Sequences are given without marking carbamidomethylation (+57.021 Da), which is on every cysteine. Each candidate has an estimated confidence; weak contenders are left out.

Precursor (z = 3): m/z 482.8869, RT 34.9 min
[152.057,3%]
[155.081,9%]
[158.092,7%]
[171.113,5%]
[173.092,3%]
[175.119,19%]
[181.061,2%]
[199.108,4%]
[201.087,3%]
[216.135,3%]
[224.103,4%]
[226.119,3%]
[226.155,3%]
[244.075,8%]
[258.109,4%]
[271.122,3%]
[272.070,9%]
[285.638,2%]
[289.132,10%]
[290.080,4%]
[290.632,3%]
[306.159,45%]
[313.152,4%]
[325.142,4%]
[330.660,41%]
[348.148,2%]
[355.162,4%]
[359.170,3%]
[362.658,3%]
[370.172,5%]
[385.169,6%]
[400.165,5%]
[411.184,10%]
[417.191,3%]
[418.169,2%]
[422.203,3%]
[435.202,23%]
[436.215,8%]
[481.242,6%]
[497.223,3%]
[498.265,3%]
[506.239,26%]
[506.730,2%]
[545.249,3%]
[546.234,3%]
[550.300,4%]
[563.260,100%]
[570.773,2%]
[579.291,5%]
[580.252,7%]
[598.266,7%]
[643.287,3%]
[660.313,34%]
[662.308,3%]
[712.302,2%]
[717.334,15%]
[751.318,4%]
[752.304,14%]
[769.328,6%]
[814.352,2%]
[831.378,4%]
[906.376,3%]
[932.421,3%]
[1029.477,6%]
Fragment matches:
mz,ion
175.119,y1 +R
306.159,y2 +M
435.202,y3 +E
506.239,y4 +A
563.260,y5 +G
660.313,y6 +P
330.660,y6²⁺
717.334,y7 +G
359.170,y7²⁺
831.378,y8 +N
932.421,y9 +T
1029.477,y10 +P
579.291,y11²⁺ +K
290.080,b2 +EC
506.730,b10²⁺
158.092,y1-NH3
289.132,y2-NH3
417.191,y3-H2O
545.249,y5-H2O
546.234,y5-NH3
643.287,y6-NH3
814.352,y8-NH3
570.773,y11-NH3²⁺
272.070,b2-H2O
400.165,b3-H2O
598.266,b5-H2O
712.302,b6-H2O
769.328,b7-H2O
385.169,b7-H2O²⁺
155.081,internal-GP
171.113,internal-PT-CO
173.092,internal-AE-CO
199.108,internal-PT
201.087,internal-AE
226.119,internal-PGA
226.155,internal-KP
258.109,internal-GAE
313.152,internal-PTN
355.162,internal-PGAE
370.172,internal-PTNG
Top candidate: ECKPTNGPGAEMR
Certainty: 99%
Modifications: only the fixed ones; Elemental formula: C57H95N19O21S2; Calculated mass: 1445.6391 Da; Precursor error: -0.2 ppm; Explained intensity: 80%; Bond coverage: 11 of 12; From protein: 2-oxoglutarate dehydrogenase E1 component (SPO0585, Q5LVW0); Neutral mass: 1445.639 Da; Residues whose order the peaks leave open: E1-C2

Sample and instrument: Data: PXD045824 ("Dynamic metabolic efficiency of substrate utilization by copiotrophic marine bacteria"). Organisms in this study: Alteromonas macleodii and Ruegeria pomeroyi DSS-3. The sample: strain: DSS-3; material: cells; medium: glucose + acetate. Cleavage enzyme: trypsin. Instrument = Orbitrap Fusion.